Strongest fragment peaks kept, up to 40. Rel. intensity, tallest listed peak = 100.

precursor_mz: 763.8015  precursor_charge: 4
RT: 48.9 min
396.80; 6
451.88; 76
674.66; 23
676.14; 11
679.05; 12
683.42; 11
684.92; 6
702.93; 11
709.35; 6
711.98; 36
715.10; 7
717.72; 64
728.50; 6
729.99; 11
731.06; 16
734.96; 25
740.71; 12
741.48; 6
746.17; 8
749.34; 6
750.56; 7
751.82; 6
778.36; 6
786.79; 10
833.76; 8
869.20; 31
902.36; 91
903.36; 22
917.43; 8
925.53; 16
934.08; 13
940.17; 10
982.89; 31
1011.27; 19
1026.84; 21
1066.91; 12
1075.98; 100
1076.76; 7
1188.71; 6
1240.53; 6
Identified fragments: y6 (676.14) | y8 +PE (902.36) | y8^2 (451.88) | y15^2 (786.79) | b11^2 (683.42) | b12^2 +D (740.71) | b14^2 +GE (833.76) | b15^2 +A (869.20) | b17^2 +LN (982.89) | b18^2 +G (1011.27) | b19^2 +E (1075.98) | b21^2 +PE (1188.71) | y13-H2O^2 (684.92) | y14-H2O^2 (749.34) | b17-H3PO4^2 (934.08) | b19-H3PO4^2 (1026.84) | b19-H2O^2 (1066.91) | y8 13C (903.36)
Proposed sequence: LHGGFDS(ph)DC(cam)S(ph)EDGEALNGEPELDLTSK - 90%
Mods: phosphorylation on S7, carbamidomethylation on C9 and phosphorylation on S10; Monoisotopic mass: 3051.1730 Da; Precursor error: +1.3 ppm; Matched intensity: 62%; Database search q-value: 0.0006; Organism: Mus musculus; Neutral mass: 3051.177 Da; Order taken from the database: L1-E11, G13-E14, L16-N17, P20-E21, L22-K27

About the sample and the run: Derived from Mus musculus. Part of a tissue atlas of mouse protein expression and phosphorylation across nine tissues. These runs hold brain protein expression profiled by GeLC-MS, with 12 gel slices, and testis phosphoproteome profiled by SCX fractionation and IMAC enrichment, with 12 fractions each injected twice. The digesting enzyme was trypsin. MS2 spectra: CID, acquired on LTQ Orbitrap. Fragment tolerance: 0.5 m/z.